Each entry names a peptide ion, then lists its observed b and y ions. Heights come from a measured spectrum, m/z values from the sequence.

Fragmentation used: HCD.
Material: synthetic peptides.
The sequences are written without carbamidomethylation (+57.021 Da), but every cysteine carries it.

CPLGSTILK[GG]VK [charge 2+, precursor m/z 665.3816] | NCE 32
-----
147.113 ... 17 [y1]
246.181 ... 14 [y2]
258.091 ... 19 [b2]
371.175 ... 90 [b3]
428.196 ... 13 [b4]
488.319 ... 32 [y3]
515.228 ... 6 [b5]
536.840 ... 3 [y9²⁺]
585.366 ... 23 [y10²⁺]
601.403 ... 31 [y4]
616.276 ... 4 [b6]
714.487 ... 12 [y5]
729.360 ... 6 [b7]
815.535 ... 21 [y6]
842.444 ... 6 [b8]
902.567 ... 31 [y7]
959.588 ... 100 [y8]
1072.672 ... 36 [y9]
1169.725 ... 8 [y10]
-----

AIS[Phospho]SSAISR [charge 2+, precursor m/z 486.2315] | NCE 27
-----
175.119 ... 13 [y1]
185.128 ... 45 [b2]
262.151 ... 21 [y2]
352.127 ... 13 [b3]
375.235 ... 16 [y3]
446.272 ... 28 [y4]
450.713 ... 9 [y8²⁺]
533.304 ... 42 [y5]
620.336 ... 41 [y6]
787.335 ... 100 [y7]
-----

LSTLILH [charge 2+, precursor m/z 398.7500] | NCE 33
-----
156.077 ... 100 [y1]
201.123 ... 8 [b2]
248.168 ... 1 [y4²⁺]
269.161 ... 40 [y2]
302.171 ... 10 [b3]
382.245 ... 13 [y3]
415.255 ... 9 [b4]
495.329 ... 8 [y4]
596.377 ... 6 [y5]
683.409 ... 8 [y6]
-----

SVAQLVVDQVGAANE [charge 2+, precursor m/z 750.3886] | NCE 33
-----
148.060 ... 26 [y1]
187.108 ... 68 [b2]
258.145 ... 27 [b3]
262.103 ... 100 [y2]
333.140 ... 28 [y3]
386.203 ... 51 [b4]
404.178 ... 7 [y4]
461.199 ... 22 [y5]
499.287 ... 66 [b5]
560.267 ... 20 [y6]
598.356 ... 54 [b6]
688.326 ... 4 [y7]
697.424 ... 16 [b7]
803.353 ... 3 [y8]
812.451 ... 10 [b8]
902.421 ... 3 [y9]
940.510 ... 18 [b9]
1001.490 ... 2 [y10]
1039.578 ... 8 [b10]
1096.600 ... 7 [b11]
1167.637 ... 2 [b12]
-----